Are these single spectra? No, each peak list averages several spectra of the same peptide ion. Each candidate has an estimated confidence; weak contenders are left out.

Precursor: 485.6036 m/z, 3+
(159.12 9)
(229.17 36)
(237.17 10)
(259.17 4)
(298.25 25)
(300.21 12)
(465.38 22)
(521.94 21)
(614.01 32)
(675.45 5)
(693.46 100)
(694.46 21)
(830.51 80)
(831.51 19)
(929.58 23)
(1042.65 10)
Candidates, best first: {"DLAILVHGSSSVTR": "90%"}
Mods: none
Calculated mass: 1453.7889 Da
Labelled peaks: 693.46 (y7) | 830.51 (y8) | 929.58 (y9) | 465.38 (y9(2+)) | 1042.65 (y10) | 521.94 (y10(2+)) | 614.01 (y12(2+)) | 229.17 (b2) | 300.21 (b3) | 259.17 (y2-17) | 675.45 (y7-18) | 694.46 (y7+i) | 831.51 (y8+i)

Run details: The specimen is from Zea mays. Fragmentation = HCD. Expect fragment mass errors of up to 0.5 m/z.